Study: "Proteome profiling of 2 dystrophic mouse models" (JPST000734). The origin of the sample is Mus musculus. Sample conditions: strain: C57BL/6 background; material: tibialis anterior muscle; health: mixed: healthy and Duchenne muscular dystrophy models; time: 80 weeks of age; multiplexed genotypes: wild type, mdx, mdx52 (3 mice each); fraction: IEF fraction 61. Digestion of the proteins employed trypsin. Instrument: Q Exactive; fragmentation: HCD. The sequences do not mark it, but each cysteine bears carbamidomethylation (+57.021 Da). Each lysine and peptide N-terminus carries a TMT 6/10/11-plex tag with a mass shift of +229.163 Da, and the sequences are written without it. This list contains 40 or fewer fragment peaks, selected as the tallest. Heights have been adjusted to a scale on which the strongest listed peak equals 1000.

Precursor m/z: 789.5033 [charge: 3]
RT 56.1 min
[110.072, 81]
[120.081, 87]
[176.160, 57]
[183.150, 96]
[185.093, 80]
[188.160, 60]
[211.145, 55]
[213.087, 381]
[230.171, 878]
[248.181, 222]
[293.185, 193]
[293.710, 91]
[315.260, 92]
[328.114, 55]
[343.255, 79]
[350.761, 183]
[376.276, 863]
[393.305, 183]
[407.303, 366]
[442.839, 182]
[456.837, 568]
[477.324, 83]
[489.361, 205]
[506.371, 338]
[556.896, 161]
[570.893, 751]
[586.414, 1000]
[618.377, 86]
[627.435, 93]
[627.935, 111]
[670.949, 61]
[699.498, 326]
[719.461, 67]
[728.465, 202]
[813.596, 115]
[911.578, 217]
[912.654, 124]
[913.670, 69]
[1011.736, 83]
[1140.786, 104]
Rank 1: IKLVVEISDPDLPLK (very strong, 99%)
Formula: C102[13C]12H195N20[15N]3O29
Theoretical neutral mass: 2365.4805 Da
Source protein: Myosin-binding protein C, fast-type (Mybpc2, Q5XKE0)
Observed mass: 2365.488 Da
Order not shown by the fragments: P10-D11
Ions assigned: 586.414 [y3], 230.171 [cleaved tag], 376.276 [y1], 570.893 [b6^2], 456.837 [b4^2], 213.087 [int. DP], 407.303 [b3^2], 506.371 [b5^2], 699.498 [y4], 911.578 [y6], 489.361 [y2], 728.465 [b9^2], 350.761 [b2^2], 813.596 [b3], 627.935 [b7^2 M+1], 1140.786 [b6], 183.150 [int. LP-CO], 627.435 [b7^2], 315.260 [a1], 293.710 [y3^2], 1011.736 [b5], 185.093 [int. DP-CO], 343.255 [b1], 719.461 [b9-H2O^2], 670.949 [b8^2], 328.114 [int. DPD], 211.145 [int. LP]